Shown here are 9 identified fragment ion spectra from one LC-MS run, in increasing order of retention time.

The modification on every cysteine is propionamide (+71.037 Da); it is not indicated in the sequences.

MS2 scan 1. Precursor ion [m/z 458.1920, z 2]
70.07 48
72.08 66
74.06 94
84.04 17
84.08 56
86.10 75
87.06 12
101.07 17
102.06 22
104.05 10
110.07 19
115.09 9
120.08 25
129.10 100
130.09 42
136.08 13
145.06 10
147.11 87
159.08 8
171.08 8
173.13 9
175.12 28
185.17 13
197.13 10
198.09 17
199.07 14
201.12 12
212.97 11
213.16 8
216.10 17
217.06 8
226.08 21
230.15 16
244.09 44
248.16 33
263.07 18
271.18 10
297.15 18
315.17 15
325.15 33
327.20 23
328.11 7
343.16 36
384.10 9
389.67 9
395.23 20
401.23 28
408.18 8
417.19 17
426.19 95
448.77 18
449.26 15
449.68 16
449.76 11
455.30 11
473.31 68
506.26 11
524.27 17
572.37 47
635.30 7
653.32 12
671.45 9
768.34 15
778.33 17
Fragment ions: 147.11 = y_1 | 248.16 = y_2 | 395.23 = y_3 | 524.27 = y_4 | 653.32 = y_5 | 768.34 = y_6 | 263.07 = b_2 | 129.10 = y_1-H2O | 130.09 = y_1-NH3 | 230.15 = y_2-H2O | 506.26 = y_4-H2O | 635.30 = y_5-H2O | 199.07 = b_2-CH4SO | 328.11 = b_3-CH4SO | 426.19 = precursor-CH4SO(2+) | 449.68 = precursor-NH3(2+) | 74.06 = imm. T | 84.04 = imm. E-H2O | 84.08 = imm. K-NH3 | 102.06 = imm. E | 104.05 = imm. M | 120.08 = imm. F
Top hit: M[Oxidation]DEEFTK (99%)
Calculated monoisotopic mass: 914.3691 Da

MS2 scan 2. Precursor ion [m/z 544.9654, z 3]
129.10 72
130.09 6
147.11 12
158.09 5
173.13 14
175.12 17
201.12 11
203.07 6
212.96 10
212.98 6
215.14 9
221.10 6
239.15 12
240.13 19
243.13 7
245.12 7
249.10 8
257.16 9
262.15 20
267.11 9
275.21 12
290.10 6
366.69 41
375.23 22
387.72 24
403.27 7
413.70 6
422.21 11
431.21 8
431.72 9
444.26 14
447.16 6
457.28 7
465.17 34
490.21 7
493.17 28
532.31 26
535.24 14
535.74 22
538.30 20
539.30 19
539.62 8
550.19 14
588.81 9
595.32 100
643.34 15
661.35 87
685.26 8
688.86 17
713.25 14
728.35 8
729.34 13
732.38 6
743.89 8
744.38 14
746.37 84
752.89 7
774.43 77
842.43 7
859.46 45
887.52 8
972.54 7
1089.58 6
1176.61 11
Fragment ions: 147.11 = y_1 | 275.21 = y_2 | 403.27 = y_3 | 532.31 = y_4 | 661.35 = y_5 | 774.43 = y_6 | 387.72 = y_6(2+) | 887.52 = y_7 | 444.26 = y_7(2+) | 1089.58 = y_9 | 1176.61 = y_10 | 588.81 = y_10(2+) | 688.86 = y_12(2+) | 752.89 = y_13(2+) | 257.16 = b_2 | 457.28 = b_4 | 746.37 = b_7 | 859.46 = b_8 | 972.54 = b_9 | 743.89 = b_13(2+) | 129.10 = y_1-H2O | 130.09 = y_1-NH3 | 643.34 = y_5-H2O | 744.38 = y_13-NH3(2+) | 239.15 = b_2-H2O | 240.13 = b_2-NH3 | 728.35 = b_7-H2O | 729.34 = b_7-NH3 | 842.43 = b_8-NH3 | 539.30 = precursor-NH3(3+) | 173.13 = int. SL-CO | 201.12 = int. SL | 203.07 = int. SD | 215.14 = int. IE-CO | 243.13 = int. IE | 290.10 = int. SSD
Top hit: KQSLSSDIIEEQKK (99%)
Calculated monoisotopic mass: 1631.8730 Da; Source protein: Ribosyldihydronicotinamide dehydrogenase [quinone] (NQO2, Q3SZT2); Species: Bos taurus

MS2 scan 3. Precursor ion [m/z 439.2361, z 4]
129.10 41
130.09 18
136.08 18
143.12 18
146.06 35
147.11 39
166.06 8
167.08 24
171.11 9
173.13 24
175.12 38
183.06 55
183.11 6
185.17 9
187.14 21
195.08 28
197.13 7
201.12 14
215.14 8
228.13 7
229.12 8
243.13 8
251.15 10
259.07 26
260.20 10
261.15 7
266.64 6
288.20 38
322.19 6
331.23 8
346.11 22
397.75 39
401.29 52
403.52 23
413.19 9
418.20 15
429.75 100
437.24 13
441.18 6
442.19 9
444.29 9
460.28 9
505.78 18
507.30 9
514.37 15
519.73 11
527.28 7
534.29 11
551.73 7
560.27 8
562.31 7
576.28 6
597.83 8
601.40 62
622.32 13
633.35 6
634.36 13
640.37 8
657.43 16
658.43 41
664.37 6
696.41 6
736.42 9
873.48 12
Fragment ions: 147.11 = y_1 | 260.20 = y_2 | 331.23 = y_3 | 460.28 = y_4 | 736.42 = y_6 | 873.48 = y_7 | 437.24 = y_7(2+) | 505.78 = y_8(2+) | 562.31 = y_9(2+) | 597.83 = y_10(2+) | 560.27 = b_5 | 129.10 = y_1-H2O | 130.09 = y_1-NH3 | 442.19 = b_4-NH3 | 136.08 = imm. Y
Top hit: KSENTAIHHYLEALK (99%)
Calculated monoisotopic mass: 1752.9159 Da; Source protein: Interferon-induced protein with tetratricopeptide repeats 5 (IFIT5, Q17QZ9); Species: Bos taurus

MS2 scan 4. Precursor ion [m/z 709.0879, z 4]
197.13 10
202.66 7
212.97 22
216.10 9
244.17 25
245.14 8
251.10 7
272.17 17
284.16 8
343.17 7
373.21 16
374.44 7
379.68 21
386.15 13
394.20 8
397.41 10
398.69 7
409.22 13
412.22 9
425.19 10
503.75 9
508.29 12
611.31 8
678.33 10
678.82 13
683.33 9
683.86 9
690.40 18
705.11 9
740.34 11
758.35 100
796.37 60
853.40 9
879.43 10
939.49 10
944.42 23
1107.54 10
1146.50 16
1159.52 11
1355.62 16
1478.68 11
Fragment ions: 373.21 = y_3 | 758.35 = y_6 | 379.68 = y_6(2+) | 944.42 = y_7 | 1159.52 = y_9 | 1355.62 = y_11 | 678.33 = y_11(2+) | 425.19 = b_3 | 611.31 = b_5 | 796.37 = b_7 | 398.69 = b_7(2+) | 503.75 = b_9(2+) | 1107.54 = b_10 | 1478.68 = b_14 | 740.34 = y_6-H2O | 197.13 = int. PV | 216.10 = int. SQ | 284.16 = int. PVS
Top hit: CLHSVGQPLTGQGEPVSQWPCNPEK (90%)
Calculated monoisotopic mass: 2832.3323 Da; Source protein: Phosphoenolpyruvate carboxykinase [GTP], mitochondrial (PCK2, F1MDS3); Species: Bos taurus

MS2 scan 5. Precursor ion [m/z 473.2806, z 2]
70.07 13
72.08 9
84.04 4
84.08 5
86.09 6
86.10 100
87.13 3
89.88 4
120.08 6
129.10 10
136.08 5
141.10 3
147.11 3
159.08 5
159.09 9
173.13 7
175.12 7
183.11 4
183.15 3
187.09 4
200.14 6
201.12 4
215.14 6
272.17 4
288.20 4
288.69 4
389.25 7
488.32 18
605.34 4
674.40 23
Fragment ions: 175.12 = y_1 | 288.20 = y_2 | 389.25 = y_3 | 488.32 = y_4 | 674.40 = y_5 | 159.08 = b_2 | 173.13 = int. SI-CO | 183.11 = int. SI-H2O | 201.12 = int. SI | 215.14 = int. TL | 72.08 = imm. V | 86.10 = imm. L/I | 159.09 = imm. W
Top hit: ASIWVTLR (99%)
Calculated monoisotopic mass: 944.5444 Da; Source protein: Cadherin related family member 2 (CDHR2, A0ABI0NJ88); Species: Bos taurus

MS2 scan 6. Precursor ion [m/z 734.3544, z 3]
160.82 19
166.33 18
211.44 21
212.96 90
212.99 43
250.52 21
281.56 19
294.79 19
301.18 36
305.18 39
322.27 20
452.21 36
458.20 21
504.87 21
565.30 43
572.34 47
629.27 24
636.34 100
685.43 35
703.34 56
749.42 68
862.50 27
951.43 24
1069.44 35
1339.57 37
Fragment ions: 305.18 = y_3 | 452.21 = y_4 | 565.30 = y_5 | 636.34 = y_6 | 749.42 = y_7 | 862.50 = y_8 | 703.34 = b_6 | 951.43 = b_8 | 1339.57 = b_12 | 572.34 = y_6-CH4SO | 685.43 = y_7-CH4SO
Top hit: KADCTITM[Oxidation]ADSDLLALM[Oxidation]TGK (90%)
Calculated monoisotopic mass: 2200.0425 Da; Source protein: Sterol carrier protein 2 (SCP2, P07857); Species: Bos taurus

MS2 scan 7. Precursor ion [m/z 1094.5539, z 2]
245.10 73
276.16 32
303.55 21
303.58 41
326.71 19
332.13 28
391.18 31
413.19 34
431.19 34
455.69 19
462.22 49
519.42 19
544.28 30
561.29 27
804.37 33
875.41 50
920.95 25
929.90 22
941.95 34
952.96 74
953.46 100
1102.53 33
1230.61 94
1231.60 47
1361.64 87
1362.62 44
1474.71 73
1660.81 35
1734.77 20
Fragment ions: 276.16 = y_2 | 391.18 = y_3 | 462.22 = y_4 | 561.29 = y_5 | 804.37 = y_7 | 875.41 = y_8 | 1102.53 = y_10 | 1230.61 = y_12 | 1361.64 = y_13 | 1474.71 = y_14 | 1660.81 = y_16 | 952.96 = y_18(2+) | 245.10 = int. PM[Oxidation] | 332.13 = int. PM[Oxidation]S | 431.19 = int. PM[Oxidation]SV | 544.28 = int. PM[Oxidation]SVL | 953.46 = y_18(2+) iso1
Top hit: LGIPM[Oxidation]SVLMGANIANEVADEK (99%)
Calculated monoisotopic mass: 2187.0915 Da; Source protein: Glycerol-3-phosphate dehydrogenase [NAD(+)], cytoplasmic (GPD1, Q5EA88); Species: Bos taurus

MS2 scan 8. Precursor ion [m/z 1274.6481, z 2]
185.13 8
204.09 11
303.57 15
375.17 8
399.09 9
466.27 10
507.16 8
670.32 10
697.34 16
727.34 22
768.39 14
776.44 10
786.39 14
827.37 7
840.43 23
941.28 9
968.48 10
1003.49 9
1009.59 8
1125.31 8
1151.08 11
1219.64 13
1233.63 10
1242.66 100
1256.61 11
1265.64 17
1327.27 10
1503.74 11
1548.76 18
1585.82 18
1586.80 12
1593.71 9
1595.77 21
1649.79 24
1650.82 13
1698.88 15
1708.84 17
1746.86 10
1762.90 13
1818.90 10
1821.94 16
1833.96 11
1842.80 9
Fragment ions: 466.27 = y_4 | 670.32 = y_6 | 727.34 = y_7 | 840.43 = y_8 | 1548.76 = y_14 | 1649.79 = y_15 | 1762.90 = y_16 | 1833.96 = y_17 | 1003.49 = y_19(2+) | 185.13 = b_2 | 786.39 = b_9 | 1265.64 = b_13 | 1595.77 = b_16 | 1708.84 = b_17 | 1821.94 = b_18 | 968.48 = b_20(2+) | 1219.64 = y_12-CH4SO | 1698.88 = y_16-CH4SO | 697.34 = b_8-H2O | 768.39 = b_9-H2O | 375.17 = int. LGGM[Oxidation]
Top hit: LAASEAATAITHQAMQILGGM[Oxidation]GYVK (99%)
Calculated monoisotopic mass: 2547.2825 Da; Source protein: Short-chain specific acyl-CoA dehydrogenase, mitochondrial (ACADS, Q3ZBF6); Species: Bos taurus

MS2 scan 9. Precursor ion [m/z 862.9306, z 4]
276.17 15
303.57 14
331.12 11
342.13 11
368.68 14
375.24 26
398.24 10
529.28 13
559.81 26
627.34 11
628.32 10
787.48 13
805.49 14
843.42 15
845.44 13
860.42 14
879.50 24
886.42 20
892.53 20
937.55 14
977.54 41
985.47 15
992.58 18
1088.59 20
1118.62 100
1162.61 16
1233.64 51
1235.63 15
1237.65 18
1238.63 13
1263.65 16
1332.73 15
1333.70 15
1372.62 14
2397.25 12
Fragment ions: 276.17 = y_2 | 375.24 = y_3 | 805.49 = y_7 | 892.53 = y_8 | 1118.62 = y_10 | 559.81 = y_10(2+) | 1233.64 = y_11 | 1332.73 = y_12 | 886.42 = b_8 | 985.47 = b_9 | 1372.62 = b_14 | 787.48 = y_7-H2O | 342.13 = b_3-H2O | 331.12 = int. SGDA
Top hit: EETEGQIVVSGDAGVAGEGLFAVDPESGFLLVTR (90%)
Calculated monoisotopic mass: 3447.7046 Da; Source protein: Cadherin-16 (CDH16, Q5E9G7); Species: Bos taurus

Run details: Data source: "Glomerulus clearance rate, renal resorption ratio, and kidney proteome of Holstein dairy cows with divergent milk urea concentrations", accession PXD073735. The sample was taken from Bos taurus. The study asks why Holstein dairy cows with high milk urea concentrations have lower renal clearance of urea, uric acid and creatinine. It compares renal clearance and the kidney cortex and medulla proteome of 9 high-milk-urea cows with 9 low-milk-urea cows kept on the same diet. Enzyme: trypsin. MS/MS acquired on Q Exactive HF.